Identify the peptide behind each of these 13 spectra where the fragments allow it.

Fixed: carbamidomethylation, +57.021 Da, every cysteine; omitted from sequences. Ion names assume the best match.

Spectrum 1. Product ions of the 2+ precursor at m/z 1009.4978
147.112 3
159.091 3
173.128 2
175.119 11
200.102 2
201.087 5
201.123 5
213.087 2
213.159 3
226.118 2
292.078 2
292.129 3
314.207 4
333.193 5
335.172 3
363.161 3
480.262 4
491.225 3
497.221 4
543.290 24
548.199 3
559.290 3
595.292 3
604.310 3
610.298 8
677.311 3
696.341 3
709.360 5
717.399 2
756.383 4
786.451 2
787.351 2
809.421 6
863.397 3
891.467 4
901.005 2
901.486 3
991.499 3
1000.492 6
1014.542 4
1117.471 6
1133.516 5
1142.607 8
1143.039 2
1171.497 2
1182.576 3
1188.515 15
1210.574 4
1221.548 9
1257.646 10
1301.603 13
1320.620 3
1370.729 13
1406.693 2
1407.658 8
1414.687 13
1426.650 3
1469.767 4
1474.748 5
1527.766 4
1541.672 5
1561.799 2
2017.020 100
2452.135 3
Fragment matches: 175.12 y1+ +R; 543.29 y5+; 787.35 y7+ +ED; 1117.47 y10+ +NTD; 1188.52 y11+ +A; 1301.60 y12+ +L; 1414.69 y13+ +L; 1527.77 y14+ +I; 200.10 b3+ +AAG; 363.16 b4+ +Y; 491.23 b5+ +Q; 604.31 b6+ +I; 717.40 b7+ +L; 1171.50 y11-NH3+; 335.17 a4+; 1000.49 prec-H2O++; 292.13 int(AGY)
Proposed sequence: AAGYQILLANTDEDPAAER (high, 99%)
Formula: C86H136N24O32
Intensity explained: 29%
Source protein: Catabolite control protein A (ccpA3, A0ABY3ZC94)
Precursor neutral mass: 2016.981 Da

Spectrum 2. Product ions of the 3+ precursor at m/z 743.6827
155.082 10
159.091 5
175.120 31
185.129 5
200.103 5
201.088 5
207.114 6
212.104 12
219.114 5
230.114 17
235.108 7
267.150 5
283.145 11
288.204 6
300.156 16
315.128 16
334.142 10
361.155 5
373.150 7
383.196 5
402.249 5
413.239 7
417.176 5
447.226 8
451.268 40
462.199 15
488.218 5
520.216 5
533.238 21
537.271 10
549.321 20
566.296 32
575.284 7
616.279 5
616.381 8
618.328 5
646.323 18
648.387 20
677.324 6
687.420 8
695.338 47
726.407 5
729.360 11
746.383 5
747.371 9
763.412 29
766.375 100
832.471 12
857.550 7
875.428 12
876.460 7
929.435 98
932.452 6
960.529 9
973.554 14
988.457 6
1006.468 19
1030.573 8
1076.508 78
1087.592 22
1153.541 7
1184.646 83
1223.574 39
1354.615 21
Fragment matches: 175.12 y1+ +R; 288.20 y2+ +L; 451.27 y3+ +Y; 566.30 y4+ +D; 695.34 y5+ +E; 766.38 y6+ +A; 929.44 y7+ +Y; 1076.51 y8+ +F; 1223.57 y9+ +F; 1354.62 y10+ +M; 200.10 b3+ +AGA; 315.13 b4+ +D; 462.20 b5+ +F; 533.24 b6+ +A; 646.32 b7+ +I; 747.37 b8+ +T; 875.43 b9+ +Q; 1006.47 b10+ +M; 1153.54 b11+ +F; 677.32 y5-H2O+; 729.36 b8-H2O+; 988.46 b10-H2O+; 618.33 a7+; 185.13 int(AI); 201.09 int(AE); 207.11 int(YA-CO); 212.10 int(TQ-H2O); 219.11 int(FA); 230.11 int(TQ); 235.11 int(YA); 334.14 int(ADF); 361.16 int(TQM); 447.23 int(DFAI)
Proposed sequence: AGADFAITQMFFYAEDYLR (high, 99%)
Formula: C104H145N23O30S
Intensity explained: 66%
Source protein: Methylenetetrahydrofolate reductase (metF, A0ABY3Z870)
Precursor neutral mass: 2228.026 Da

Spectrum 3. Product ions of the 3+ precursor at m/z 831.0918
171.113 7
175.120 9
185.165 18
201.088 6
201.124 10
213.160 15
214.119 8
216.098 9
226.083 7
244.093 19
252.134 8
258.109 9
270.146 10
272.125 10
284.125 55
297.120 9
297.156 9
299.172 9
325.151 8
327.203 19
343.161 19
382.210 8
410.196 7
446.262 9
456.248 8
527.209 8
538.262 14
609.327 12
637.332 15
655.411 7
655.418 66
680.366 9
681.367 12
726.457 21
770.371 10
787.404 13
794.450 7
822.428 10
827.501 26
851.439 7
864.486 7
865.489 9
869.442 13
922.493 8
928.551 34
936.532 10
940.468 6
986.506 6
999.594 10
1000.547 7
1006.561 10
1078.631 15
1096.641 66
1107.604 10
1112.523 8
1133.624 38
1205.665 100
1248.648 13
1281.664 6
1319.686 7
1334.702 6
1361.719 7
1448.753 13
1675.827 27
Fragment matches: 655.41 y7+; 726.46 y8+ +A; 827.50 y9+ +T; 928.55 y10+ +T; 999.59 y11+ +A; 1096.64 y12+ +P; 258.11 b2+ +EQ; 770.37 b7+; 869.44 b8+ +V; 940.47 b9+ +A; 1112.52 b11+ +GD; 1078.63 y12-H2O+; 681.37 y15-H2O++; 297.12 b3-H2O+; 538.26 b5-H2O+; 637.33 b6-H2O+; 851.44 b8-H2O+; 244.09 int(AGD); 252.13 int(PAT-H2O); 270.15 int(PAT); 284.13 int(DPA); 297.16 int(APAG); 299.17 int(QGL); 343.16 int(QVD); 456.25 int(LQVD)
Proposed sequence: EQGLQVDVAGDPADPATTAPAGALVK (fairly high, 90%)
Formula: C107H175N29O39
Intensity explained: 43%
Source protein: Methionine import ATP-binding protein MetN (metN, A0ABY3ZA22)
Precursor neutral mass: 2490.254 Da

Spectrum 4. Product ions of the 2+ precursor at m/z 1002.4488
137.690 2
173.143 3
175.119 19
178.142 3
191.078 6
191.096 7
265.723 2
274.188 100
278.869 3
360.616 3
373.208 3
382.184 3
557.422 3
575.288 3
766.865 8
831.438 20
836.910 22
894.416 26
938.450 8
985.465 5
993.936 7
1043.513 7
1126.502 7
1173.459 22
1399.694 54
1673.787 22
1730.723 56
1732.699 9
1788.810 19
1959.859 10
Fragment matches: 175.12 y1+ +R; 274.19 y2+ +V; 831.44 y9+; 1043.51 y11+ +PD; 1399.69 y14+ +ARE; 836.91 y17++ +ASD; 894.42 y18++ +D; 1173.46 b11+; 1730.72 b18+; 993.94 prec-NH3++
Proposed sequence: TDDASDAREPDAAAGTADVR (fairly high, 90%)
Formula: C78H126N26O36
Intensity explained: 72%
Source protein: Integral membrane protein (SRIMR7_24060, A0ABY3Z616)
Precursor neutral mass: 2002.883 Da

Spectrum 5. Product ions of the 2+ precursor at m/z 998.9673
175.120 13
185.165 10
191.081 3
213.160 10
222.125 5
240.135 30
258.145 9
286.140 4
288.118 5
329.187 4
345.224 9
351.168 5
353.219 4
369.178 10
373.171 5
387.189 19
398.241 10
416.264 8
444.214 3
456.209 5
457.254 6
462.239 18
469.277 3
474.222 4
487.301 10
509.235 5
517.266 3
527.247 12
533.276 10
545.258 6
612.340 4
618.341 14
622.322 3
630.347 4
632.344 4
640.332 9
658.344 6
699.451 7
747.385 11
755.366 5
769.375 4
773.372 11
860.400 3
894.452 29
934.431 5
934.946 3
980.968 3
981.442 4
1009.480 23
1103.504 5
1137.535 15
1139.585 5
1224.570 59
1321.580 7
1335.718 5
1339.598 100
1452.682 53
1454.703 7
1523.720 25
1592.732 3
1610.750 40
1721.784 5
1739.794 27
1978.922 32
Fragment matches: 175.12 y1+ +R; 345.22 y3+ +GL; 416.26 y4+ +A; 487.30 y5+ +A; 618.34 y6+ +M; 747.39 y7+ +E; 894.45 y8+ +F; 1009.48 y9+ +D; 1137.54 y10+ +Q; 1224.57 y11+ +S; 1339.60 y12+ +D; 1452.68 y13+ +I; 1523.72 y14+ +A; 1610.75 y15+ +S; 1739.79 y16+ +E; 258.15 b2+ +EK; 387.19 b3+ +E; 474.22 b4+ +S; 545.26 b5+ +A; 658.34 b6+ +I; 773.37 b7+ +D; 860.40 b8+ +S; 1321.58 y12-H2O+; 1592.73 y15-H2O+; 1721.78 y16-H2O+; 240.14 b2-H2O+; 369.18 b3-H2O+; 456.21 b4-H2O+; 527.25 b5-H2O+; 640.33 b6-H2O+; 755.37 b7-H2O+; 517.27 a5+; 630.35 a6+; 288.12 int(ESA)
Proposed sequence: EKESAIDSQDFEMAAGLR (high, 99%)
Formula: C83H133N23O32S
Intensity explained: 75%
Source protein: ATP-dependent Clp protease ATP-binding subunit ClpC1 (clpC4, A0ABY3Z1N9)
Precursor neutral mass: 1995.920 Da

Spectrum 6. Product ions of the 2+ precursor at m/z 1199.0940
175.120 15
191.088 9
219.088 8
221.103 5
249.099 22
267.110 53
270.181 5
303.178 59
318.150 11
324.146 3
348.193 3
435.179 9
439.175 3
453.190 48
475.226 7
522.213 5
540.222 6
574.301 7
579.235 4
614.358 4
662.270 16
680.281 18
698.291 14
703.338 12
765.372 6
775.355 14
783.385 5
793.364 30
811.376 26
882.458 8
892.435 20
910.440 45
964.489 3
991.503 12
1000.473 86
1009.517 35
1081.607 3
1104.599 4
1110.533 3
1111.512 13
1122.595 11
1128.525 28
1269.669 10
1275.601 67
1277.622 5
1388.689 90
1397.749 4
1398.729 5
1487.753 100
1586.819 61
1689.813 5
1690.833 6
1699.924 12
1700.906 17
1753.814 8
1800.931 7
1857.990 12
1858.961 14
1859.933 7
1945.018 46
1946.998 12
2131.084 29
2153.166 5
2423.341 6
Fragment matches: 175.12 y1+ +R; 303.18 y3+ +GA; 475.23 y5+ +GD; 574.30 y6+ +V; 703.34 y7+ +E; 1000.47 y10+ +PAE; 1128.53 y11+ +Q; 1275.60 y12+ +F; 1388.69 y13+ +L; 1487.75 y14+ +V; 1586.82 y15+ +V; 1699.92 y16+ +L; 1800.93 y17+ +T; 1857.99 y18+ +G; 1945.02 y19+ +S; 2131.08 y20+ +W; 267.11 b2+ +EH; 453.19 b3+ +W; 540.22 b4+ +S; 698.29 b6+ +GT; 811.38 b7+ +L; 910.44 b8+ +V; 1009.52 b9+ +V; 1122.60 b10+ +L; 1269.67 b11+ +F; 1110.53 y11-H2O+; 1111.51 y11-NH3+; 964.49 y19-NH3++; 249.10 b2-H2O+; 435.18 b3-H2O+; 522.21 b4-H2O+; 579.24 b5-H2O+; 680.28 b6-H2O+; 793.36 b7-H2O+; 892.44 b8-H2O+; 991.50 b9-H2O+; 1104.60 b10-H2O+; 783.39 a7+; 324.15 int(HW)
Proposed sequence: EHWSGTLVVLFQPAEEVGDGAR (high, 99%)
Formula: C107H161N29O34
Intensity explained: 85%
Source protein: Hydrolase YxeP (yxeP3, A0ABY3Z4G2)
Precursor neutral mass: 2396.173 Da

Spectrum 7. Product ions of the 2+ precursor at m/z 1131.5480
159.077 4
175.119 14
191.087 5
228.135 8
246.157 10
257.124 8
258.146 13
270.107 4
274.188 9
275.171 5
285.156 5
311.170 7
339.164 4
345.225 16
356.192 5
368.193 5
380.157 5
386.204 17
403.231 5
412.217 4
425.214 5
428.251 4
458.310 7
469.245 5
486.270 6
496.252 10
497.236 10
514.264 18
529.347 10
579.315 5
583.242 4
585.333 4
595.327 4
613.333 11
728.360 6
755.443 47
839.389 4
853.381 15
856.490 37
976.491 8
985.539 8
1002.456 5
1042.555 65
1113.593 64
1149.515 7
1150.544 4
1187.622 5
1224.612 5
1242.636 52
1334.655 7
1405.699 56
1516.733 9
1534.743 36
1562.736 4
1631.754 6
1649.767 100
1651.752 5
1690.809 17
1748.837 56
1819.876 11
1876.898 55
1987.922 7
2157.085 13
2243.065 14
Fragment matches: 175.12 y1+ +R; 246.16 y2+ +A; 345.23 y3+ +V; 458.31 y4+ +I; 529.35 y5+ +A; 755.44 y7+ +PE; 856.49 y8+ +T; 985.54 y9+ +E; 1042.56 y10+ +G; 1113.59 y11+ +A; 1242.64 y12+ +E; 1405.70 y13+ +Y; 1534.74 y14+ +E; 1649.77 y15+ +D; 1748.84 y16+ +V; 1819.88 y17+ +A; 1876.90 y18+ +G; 159.08 b2+ +TG; 258.15 b3+ +V; 386.20 b4+ +Q; 514.26 b6+ +GA; 613.33 b7+ +V; 728.36 b8+ +D; 1149.52 b11+ +EYE; 1516.73 y14-H2O+; 1631.75 y15-H2O+; 1987.92 y19-NH3+; 368.19 b4-H2O+; 425.21 b5-H2O+; 496.25 b6-H2O+; 497.24 b6-NH3+; 595.33 b7-H2O+; 839.39 b9-H2O+; 1002.46 b10-H2O+; 486.27 a6+; 585.33 a7+; 228.14 int(VQ); 257.12 int(QGA); 285.16 int(GVQ); 356.19 int(VQGA)
Proposed sequence: TGVQGAVDEYEAGETPEAIVAR (high, 99%)
Formula: C96H152N26O37
Intensity explained: 83%
Source protein: 5'-deoxynucleotidase (yfbR, A0ABY3ZF04)
Precursor neutral mass: 2261.081 Da

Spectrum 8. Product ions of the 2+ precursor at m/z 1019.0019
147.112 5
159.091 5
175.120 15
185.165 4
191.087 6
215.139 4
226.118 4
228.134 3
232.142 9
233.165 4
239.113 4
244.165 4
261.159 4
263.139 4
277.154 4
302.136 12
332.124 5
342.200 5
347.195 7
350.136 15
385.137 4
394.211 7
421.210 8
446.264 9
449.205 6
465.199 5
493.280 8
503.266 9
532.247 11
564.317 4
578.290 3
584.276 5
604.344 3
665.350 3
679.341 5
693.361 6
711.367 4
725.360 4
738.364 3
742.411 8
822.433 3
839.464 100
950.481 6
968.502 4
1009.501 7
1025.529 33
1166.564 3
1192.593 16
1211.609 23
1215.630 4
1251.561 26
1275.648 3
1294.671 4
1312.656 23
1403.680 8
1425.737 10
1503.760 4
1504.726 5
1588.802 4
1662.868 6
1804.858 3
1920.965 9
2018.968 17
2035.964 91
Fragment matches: 147.11 y1+ +K; 347.20 y3+ +AE; 446.26 y4+ +V; 742.41 y7+ +PAQ; 839.46 y8+ +P; 968.50 y9+ +E; 1025.53 y10+ +G; 1211.61 y11+ +W; 1312.66 y12+ +T; 1425.74 y13+ +L; 1588.80 y14+ +Y; 350.14 b3+ +FSD; 449.21 b4+ +V; 725.36 b6+ +YL; 822.43 y8-NH3+; 332.12 b3-H2O+; 421.21 a4+; 215.14 int(LT); 228.13 int(QV); 263.14 int(VY); 277.15 int(YL); 302.14 int(SDV); 394.21 int(PPAQ); 465.20 int(SDVY); 493.28 int(PPAQV); 564.32 int(PPAQVA); 159.09 imm W
Proposed sequence: FSDVYLTWGEPPAQVAEK (high, 99%)
Formula: C95H137N21O29
Intensity explained: 49%
Source protein: Methanesulfonate monooxygenase (msuD2, A0ABY3ZEX7)
Precursor neutral mass: 2035.989 Da

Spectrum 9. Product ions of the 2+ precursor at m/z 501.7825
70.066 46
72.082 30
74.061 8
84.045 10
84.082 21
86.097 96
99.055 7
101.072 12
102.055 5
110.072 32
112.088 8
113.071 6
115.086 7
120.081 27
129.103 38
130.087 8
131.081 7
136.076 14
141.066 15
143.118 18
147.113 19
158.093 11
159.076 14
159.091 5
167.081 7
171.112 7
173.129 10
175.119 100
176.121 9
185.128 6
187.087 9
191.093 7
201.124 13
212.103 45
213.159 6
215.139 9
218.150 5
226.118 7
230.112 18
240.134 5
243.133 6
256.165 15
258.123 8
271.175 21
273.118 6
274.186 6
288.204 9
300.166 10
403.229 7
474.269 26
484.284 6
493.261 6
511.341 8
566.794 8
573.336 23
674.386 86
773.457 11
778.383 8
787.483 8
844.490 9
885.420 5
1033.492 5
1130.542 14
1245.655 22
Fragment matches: 175.12 y1+ +R; 403.23 y3+ +LD; 474.27 y4+ +A; 573.34 y5+ +V; 674.39 y6+ +T; 773.46 y7+ +V; 844.49 y8+ +A; 159.08 b2+ +GT; 230.11 b3+ +A; 158.09 y1-NH3+; 273.12 y2-NH3+; 141.07 b2-H2O+; 212.10 b3-H2O+; 131.08 a2+; 493.26 prec-NH3++; 143.12 int(AV-CO); 171.11 int(AV); 173.13 int(VT-CO); 185.13 int(AL); 201.12 int(VT); 72.08 imm V; 74.06 imm T; 86.10 imm L/I; 112.09 imm R-NH3; 176.12 y1+ iso1
Proposed sequence: GTAVTVALDR (high, 99%)
Formula: C42H75N13O15
Intensity explained: 56%
Source protein: Aliphatic sulfonates-binding protein (ssuA1, A0ABY3YVD3)
Precursor neutral mass: 1001.550 Da

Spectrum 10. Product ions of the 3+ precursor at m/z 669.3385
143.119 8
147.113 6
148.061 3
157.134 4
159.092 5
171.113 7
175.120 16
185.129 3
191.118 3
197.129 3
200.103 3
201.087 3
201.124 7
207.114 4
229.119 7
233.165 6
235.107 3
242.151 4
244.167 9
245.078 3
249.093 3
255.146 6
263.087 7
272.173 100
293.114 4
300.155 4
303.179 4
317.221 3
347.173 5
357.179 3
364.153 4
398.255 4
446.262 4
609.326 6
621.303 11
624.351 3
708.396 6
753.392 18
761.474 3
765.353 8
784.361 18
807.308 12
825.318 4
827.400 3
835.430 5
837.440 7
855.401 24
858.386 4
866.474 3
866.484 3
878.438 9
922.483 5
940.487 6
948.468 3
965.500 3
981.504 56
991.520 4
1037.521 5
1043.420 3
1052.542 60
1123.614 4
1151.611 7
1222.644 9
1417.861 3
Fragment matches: 175.12 y1+ +R; 858.39 y7+; 229.12 b2+ +LD; 835.43 b8+; 255.15 y4-NH3++; 201.12 a2+
Proposed sequence: LDLHDALGLSLGDCHTIR (low, 60%)
Precursor neutral mass: 2004.994 Da

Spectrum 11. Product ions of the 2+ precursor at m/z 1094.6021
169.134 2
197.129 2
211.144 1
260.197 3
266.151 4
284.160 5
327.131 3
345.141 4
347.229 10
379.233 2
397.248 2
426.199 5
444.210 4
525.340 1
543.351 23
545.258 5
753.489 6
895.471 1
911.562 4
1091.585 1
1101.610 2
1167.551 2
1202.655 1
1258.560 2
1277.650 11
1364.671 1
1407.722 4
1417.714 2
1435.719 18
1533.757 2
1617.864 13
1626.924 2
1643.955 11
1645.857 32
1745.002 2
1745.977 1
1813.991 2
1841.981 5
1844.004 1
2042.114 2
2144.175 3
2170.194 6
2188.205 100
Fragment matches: 260.20 y2+ +LK; 347.23 y3+ +S; 543.35 y5+ +PV; 753.49 y7+ +PL; 911.56 y9+ +SA; 1643.96 y16+; 1745.00 y17+ +T; 345.14 b3+ +(ac)-SNT; 444.21 b4+ +V; 545.26 b5+ +T; 895.47 b8+ +PPR; 1091.59 b10+ +PV; 1277.65 b12+ +AD; 1435.72 b14+ +SA; 1645.86 b16+ +PL; 1841.98 b18+ +PV; 525.34 y5-H2O+; 1626.92 y16-NH3+; 327.13 b3-H2O+; 426.20 b4-H2O+; 1417.71 b14-H2O+; 1407.72 a14+; 1617.86 a16+; 1813.99 a18+; 2188.21 prec+; 169.13 int(PV-CO); 197.13 int(PV); 211.14 int(PL); 266.15 int(PVS-H2O); 284.16 int(PVS); 379.23 int(APLP); 397.25 int(LPVS)
Proposed sequence: (ac)-SNTVTPPRPVADSAPLPVSLK (high, 99%)
Formula: C97H162N26O31
Intensity explained: 93%
Source protein: Phosphate transport system permease protein PstA (pstA, A0ABY3Z0I9)
Precursor neutral mass: 2187.190 Da

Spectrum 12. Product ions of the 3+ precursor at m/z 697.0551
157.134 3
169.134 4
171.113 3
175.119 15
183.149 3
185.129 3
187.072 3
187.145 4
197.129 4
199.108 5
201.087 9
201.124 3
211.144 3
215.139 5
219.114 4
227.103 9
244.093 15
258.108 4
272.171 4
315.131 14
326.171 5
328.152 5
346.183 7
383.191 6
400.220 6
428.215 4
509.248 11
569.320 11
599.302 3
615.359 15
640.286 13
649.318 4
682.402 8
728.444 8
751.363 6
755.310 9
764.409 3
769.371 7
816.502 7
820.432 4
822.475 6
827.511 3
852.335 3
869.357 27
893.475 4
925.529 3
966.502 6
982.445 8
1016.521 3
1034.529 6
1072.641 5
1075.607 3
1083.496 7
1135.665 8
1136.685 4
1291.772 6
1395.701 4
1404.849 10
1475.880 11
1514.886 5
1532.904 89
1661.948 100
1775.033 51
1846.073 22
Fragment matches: 175.12 y1+ +R; 569.32 y5+; 682.40 y6+ +L; 925.53 y9+ +GSV; 1135.67 y11+ +PL; 1291.77 y12+ +R; 1404.85 y13+ +L; 1475.88 y14+ +A; 1532.90 y15+ +G; 1661.95 y16+ +E; 1775.03 y17+ +L; 1846.07 y18+ +A; 244.09 b3+ +GGE; 315.13 b4+ +A; 428.22 b5+ +L; 1514.89 y15-H2O+; 822.48 y16-H2O++; 1034.53 b11-NH3+; 400.22 a5+; 157.13 int(AL-CO); 171.11 int(LG); 183.15 int(PL-CO); 185.13 int(AL); 187.07 int(GE); 201.09 int(EA); 201.12 int(SI); 211.14 int(PL); 258.11 int(GEA)
Proposed sequence: GGEALEGALRPLGSVLGSIHR (high, 99%)
Formula: C90H153N29O28
Intensity explained: 65%
Source protein: Trypsin-co-occurring domain-containing protein (SRIMR7_11840, A0ABY3YZ10)
Precursor neutral mass: 2088.143 Da

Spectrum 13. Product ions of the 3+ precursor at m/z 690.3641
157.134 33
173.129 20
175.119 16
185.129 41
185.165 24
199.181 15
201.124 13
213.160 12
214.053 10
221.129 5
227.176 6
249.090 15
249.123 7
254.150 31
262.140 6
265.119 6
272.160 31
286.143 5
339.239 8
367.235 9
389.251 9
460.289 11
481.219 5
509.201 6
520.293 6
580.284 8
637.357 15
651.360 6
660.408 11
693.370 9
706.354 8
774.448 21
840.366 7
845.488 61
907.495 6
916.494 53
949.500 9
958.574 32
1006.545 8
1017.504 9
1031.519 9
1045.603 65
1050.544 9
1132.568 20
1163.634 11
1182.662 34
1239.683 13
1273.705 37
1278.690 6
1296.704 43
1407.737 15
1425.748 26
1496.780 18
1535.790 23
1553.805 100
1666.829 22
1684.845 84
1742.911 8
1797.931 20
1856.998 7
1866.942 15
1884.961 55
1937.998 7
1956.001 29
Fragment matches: 175.12 y1+ +R; 389.25 y3+ +TL; 460.29 y4+ +A; 660.41 y6+ +SL; 774.45 y7+ +N; 845.49 y8+ +A; 958.57 y9+ +I; 1045.60 y10+ +S; 1182.66 y11+ +H; 1239.68 y12+ +G; 1296.70 y13+ +G; 1425.75 y14+ +E; 1496.78 y15+ +A; 1553.81 y16+ +G; 1684.85 y17+ +M; 1797.93 y18+ +L; 1884.96 y19+ +S; 1956.00 y20+ +A; 185.13 b2+ +IA; 272.16 b3+ +S; 1278.69 y13-H2O+; 1407.74 y14-H2O+; 1535.79 y16-H2O+; 1666.83 y17-H2O+; 1866.94 y19-H2O+; 1938.00 y20-H2O+; 254.15 b3-H2O+; 367.24 b4-H2O+; 157.13 a2+; 173.13 int(SL-CO); 201.12 int(SL)
Proposed sequence: IASLMGAEGGHSIANSLATLR (high, 99%)
Formula: C87H149N27O29S
Intensity explained: 71%
Source protein: Membrane dipeptidase (Peptidase family M19) (SRIMR7_24930, A0ABY3Z503)
Precursor neutral mass: 2068.070 Da

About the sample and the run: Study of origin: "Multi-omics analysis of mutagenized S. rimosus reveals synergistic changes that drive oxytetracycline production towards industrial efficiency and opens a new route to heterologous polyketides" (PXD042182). The origin of the sample is Streptomyces rimosus subsp. rimosus. Proteolysis was carried out with trypsin. Data were collected on Q Exactive HF. Charge deconvolution was applied to those fragments whose charge was readable.